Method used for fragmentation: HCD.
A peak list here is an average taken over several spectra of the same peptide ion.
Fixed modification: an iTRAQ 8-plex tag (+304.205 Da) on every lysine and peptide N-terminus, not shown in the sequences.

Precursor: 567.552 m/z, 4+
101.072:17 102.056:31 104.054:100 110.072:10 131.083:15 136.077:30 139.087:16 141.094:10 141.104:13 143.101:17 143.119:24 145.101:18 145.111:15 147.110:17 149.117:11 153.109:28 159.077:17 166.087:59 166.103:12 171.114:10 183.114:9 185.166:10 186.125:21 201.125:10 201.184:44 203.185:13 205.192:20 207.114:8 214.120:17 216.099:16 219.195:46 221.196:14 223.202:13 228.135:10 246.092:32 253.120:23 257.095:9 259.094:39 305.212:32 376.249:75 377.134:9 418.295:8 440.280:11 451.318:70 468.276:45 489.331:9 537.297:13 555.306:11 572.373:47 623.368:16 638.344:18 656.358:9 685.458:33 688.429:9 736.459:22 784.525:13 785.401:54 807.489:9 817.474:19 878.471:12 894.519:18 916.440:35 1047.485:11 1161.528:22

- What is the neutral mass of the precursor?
  2266.179 Da, found by subtracting 1.00728 from the m/z and multiplying the difference by 4.

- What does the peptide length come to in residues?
  A total of 15 residues.

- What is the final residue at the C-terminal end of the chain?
  It is lysine (K).

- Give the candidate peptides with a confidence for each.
  YSTEMMNVISAGLDK
Assignment confidence: very high

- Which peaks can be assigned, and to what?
  102.06 = imm. E, 104.05 = imm. M, 136.08 = imm. Y, 216.10 = int SAG, 305.21 = whole tag, 377.13 = int MMN, 440.28 = a1, 451.32 = y1, 468.28 = b1, 537.30 = b2-H2O, 555.31 = b2, 638.34 = b3-H2O, 656.36 = b3, 736.46 = y4, 785.40 = b4, 807.49 = y5, 894.52 = y6, 916.44 = b5, 1047.49 = b6, 1161.53 = b7

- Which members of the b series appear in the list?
  b1, b2, b3, b4, b5, b6 and b7.